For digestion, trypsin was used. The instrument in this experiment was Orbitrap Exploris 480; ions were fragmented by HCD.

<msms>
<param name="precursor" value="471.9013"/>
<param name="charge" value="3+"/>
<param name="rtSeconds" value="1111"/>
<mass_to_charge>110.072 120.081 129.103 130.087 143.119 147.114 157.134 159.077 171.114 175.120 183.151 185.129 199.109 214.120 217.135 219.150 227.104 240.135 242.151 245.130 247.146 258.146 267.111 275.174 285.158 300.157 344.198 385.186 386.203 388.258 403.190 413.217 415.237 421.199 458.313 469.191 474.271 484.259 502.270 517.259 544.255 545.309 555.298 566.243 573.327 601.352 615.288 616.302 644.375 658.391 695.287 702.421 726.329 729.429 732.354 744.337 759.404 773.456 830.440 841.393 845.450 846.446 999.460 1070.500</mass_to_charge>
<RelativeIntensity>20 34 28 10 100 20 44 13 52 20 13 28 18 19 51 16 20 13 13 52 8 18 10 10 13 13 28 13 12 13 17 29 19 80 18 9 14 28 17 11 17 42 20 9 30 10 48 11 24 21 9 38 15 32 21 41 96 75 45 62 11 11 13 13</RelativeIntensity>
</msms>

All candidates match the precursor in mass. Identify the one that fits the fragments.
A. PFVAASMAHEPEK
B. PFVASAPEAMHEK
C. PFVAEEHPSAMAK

It is B, PFVASAPEAMHEK. Matching the b and y ions to the spectrum gives 8 for A, 12 for B and 6 for C.

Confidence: near certain
Fragment assignments: imm. H at 110.072, imm. F at 120.081, y1-H2O at 129.103, y1-NH3 at 130.087, y1 at 147.114, a2 at 217.135, b2 at 245.130, y2-H2O at 258.146, b3 at 344.198, y3 at 413.217, b4 at 415.237, y7^2+ at 421.199, internal EAMH at 469.191, a5 at 474.271, b5-H2O at 484.259, b5 at 502.270, y4 at 544.255, b6-H2O at 555.298, internal PEAMH at 566.243, internal PEAMHE at 695.287, y6-H2O at 726.329, y6 at 744.337, y7 at 841.393, y9 at 999.460, y10 at 1070.500